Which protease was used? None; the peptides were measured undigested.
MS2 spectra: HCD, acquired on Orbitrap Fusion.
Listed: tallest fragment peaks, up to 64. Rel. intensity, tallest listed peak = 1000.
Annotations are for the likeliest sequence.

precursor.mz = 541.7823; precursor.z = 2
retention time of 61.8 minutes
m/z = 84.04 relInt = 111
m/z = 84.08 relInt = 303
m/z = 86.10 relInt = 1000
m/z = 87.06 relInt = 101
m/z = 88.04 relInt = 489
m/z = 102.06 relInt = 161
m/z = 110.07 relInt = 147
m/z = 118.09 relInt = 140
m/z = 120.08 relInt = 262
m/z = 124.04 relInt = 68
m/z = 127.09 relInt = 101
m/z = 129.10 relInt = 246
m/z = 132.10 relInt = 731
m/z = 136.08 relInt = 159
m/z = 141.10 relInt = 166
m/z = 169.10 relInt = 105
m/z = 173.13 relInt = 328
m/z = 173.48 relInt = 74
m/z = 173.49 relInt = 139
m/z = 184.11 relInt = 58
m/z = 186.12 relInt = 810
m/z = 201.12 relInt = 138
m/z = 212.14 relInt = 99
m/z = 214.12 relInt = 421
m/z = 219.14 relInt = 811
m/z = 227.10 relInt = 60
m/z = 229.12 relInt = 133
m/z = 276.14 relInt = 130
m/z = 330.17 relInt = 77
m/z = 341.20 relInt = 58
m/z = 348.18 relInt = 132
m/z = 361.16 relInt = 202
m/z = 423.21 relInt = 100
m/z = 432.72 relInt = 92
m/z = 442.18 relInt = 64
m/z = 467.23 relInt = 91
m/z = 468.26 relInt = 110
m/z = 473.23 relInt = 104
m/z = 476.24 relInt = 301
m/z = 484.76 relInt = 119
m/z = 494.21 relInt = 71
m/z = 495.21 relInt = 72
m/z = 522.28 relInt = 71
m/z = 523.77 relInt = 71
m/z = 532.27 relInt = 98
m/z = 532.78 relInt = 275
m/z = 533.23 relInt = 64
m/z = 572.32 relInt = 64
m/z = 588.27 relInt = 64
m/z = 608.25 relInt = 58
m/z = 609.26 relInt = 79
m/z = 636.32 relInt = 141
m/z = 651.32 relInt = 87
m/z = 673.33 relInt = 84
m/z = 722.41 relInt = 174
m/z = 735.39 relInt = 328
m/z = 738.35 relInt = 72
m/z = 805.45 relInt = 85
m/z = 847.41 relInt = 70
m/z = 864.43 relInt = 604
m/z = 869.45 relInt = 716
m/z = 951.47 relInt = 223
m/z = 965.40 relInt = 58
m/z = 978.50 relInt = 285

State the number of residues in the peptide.
Number of residues: 9.

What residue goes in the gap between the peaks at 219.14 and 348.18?
Gap: 129.04 | Match: glutamate (E) | Residue mass: 129.04

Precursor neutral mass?
That works out to 1081.550 Da: (m/z − 1.00728) × 2.

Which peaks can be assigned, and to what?
132.10 -> y1+; 219.14 -> y2+; 348.18 -> y3+; 722.41 -> y6+; 869.45 -> y7+; 484.76 -> y8++; 214.12 -> b2+; 361.16 -> b3+; 636.32 -> b5+; 735.39 -> b6+; 864.43 -> b7+; 432.72 -> b7++; 951.47 -> b8+; 476.24 -> b8++; 201.12 -> y2-H2O+; 330.17 -> y3-H2O+; 805.45 -> y7-CH4SO+; 572.32 -> b5-CH4SO+; 847.41 -> b7-NH3+; 467.23 -> b8-H2O++; 87.06 -> a1+; 186.12 -> a2+; 532.78 -> parent-H2O++; 229.12 -> int VE; 276.14 -> int M(+15.99)K; 423.21 -> int M(+15.99)KF; 522.28 -> int VM(+15.99)KF; 84.04 -> E-H2O immonium; 84.08 -> K-NH3 immonium; 86.10 -> L/I immonium; 102.06 -> E immonium; 120.08 -> F immonium

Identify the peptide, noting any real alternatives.
NVM(+15.99)KFVESI
Posterior probability: 99%
Alternatives: none found